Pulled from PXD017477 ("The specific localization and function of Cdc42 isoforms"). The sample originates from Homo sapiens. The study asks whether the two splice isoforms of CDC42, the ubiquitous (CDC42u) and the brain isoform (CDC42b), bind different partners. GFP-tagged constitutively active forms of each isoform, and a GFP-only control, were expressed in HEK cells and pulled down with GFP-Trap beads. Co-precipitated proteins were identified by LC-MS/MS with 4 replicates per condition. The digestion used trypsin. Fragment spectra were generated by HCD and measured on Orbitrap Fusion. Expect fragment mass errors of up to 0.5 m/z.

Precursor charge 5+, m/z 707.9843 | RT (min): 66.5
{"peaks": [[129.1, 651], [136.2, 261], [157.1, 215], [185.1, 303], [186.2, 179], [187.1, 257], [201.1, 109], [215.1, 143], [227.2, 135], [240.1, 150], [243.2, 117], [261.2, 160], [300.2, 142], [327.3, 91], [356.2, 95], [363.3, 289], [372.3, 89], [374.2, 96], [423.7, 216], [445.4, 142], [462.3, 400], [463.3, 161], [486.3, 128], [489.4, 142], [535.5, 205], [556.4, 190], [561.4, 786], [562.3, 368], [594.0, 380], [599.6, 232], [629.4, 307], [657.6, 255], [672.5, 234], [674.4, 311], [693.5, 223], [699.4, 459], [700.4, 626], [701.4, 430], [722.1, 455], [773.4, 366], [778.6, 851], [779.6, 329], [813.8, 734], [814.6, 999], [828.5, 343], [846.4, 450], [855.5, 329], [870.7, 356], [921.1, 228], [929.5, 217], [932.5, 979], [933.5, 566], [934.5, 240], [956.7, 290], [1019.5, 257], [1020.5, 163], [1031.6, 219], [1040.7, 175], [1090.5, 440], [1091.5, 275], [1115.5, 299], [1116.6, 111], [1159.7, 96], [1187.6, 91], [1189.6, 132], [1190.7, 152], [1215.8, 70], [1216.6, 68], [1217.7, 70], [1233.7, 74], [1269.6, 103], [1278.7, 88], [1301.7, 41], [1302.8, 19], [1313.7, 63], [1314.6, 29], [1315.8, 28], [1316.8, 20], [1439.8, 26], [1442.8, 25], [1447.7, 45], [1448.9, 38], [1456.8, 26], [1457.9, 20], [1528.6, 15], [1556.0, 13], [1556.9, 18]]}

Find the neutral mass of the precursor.
Neutral mass: 3534.885 Da; formula: (m/z − 1.00728) × 5.

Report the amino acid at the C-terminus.
K, that is, lysine.

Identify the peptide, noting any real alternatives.
#1 LAEHIEHEQQKLPAATLALEEDLKVFHNALK	very strong

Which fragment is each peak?
y(1)-H2O (129.1), a(2) (157.1), b(2) (185.1), y(2)-NH3 (243.2), y(4) (445.4), y(9)++ or b(9)-H2O++ (535.5), y(11)++ (657.6), b(11)++ (672.5), b(6) (693.5), y(12)++ (722.1), y(13)++ (778.6), y(7) (828.5), y(15)++ (870.7), y(16)++ (921.1), y(8) or y(17)++ (956.7), y(19)-H2O++ or b(27)+++ (1031.6), y(19)++ (1040.7), a(10) (1187.6), b(10) (1215.8), y(11) (1313.7), y(11) isotope (1314.6), b(12)-NH3 (1439.8), y(12) (1442.8), b(12) (1456.8), b(12) isotope (1457.9), y(13) (1556.0)

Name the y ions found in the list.
y4, y7, y11, y12, y13, y15, y16 and y19.